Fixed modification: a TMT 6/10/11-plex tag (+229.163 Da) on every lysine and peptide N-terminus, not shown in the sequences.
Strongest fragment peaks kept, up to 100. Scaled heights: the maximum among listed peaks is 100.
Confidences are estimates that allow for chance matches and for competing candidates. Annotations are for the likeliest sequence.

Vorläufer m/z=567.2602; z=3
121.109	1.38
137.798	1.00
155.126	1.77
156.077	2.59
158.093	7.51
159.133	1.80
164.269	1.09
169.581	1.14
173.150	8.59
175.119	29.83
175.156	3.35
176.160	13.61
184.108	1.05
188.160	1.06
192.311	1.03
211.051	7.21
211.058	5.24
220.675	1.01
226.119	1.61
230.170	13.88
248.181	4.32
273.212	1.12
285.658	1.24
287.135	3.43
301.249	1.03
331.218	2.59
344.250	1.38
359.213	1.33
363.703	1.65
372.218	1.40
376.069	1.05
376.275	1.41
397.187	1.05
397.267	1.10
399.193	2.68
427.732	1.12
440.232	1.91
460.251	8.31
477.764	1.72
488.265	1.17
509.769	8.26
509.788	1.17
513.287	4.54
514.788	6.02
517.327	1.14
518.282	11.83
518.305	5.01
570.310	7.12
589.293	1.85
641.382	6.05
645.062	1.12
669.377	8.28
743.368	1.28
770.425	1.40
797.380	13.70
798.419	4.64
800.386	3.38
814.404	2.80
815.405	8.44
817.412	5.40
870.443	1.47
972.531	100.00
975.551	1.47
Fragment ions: no ion series assigned
Putative IDs: unassigned
Neutral mass: 1698.759 Da

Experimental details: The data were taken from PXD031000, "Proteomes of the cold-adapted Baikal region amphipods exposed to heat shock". Experimental condition: organism: Eulimnogammarus cyaneus; material: whole body; mixed conditions: heat shock (24.6 °C, 24 h), control 6 °C before and after exposition, pooled reference. enzyme=trypsin. The data come from Q Exactive. These are deconvoluted peaks, so an ion of higher charge, the precursor included, can appear at its 1+ m/z.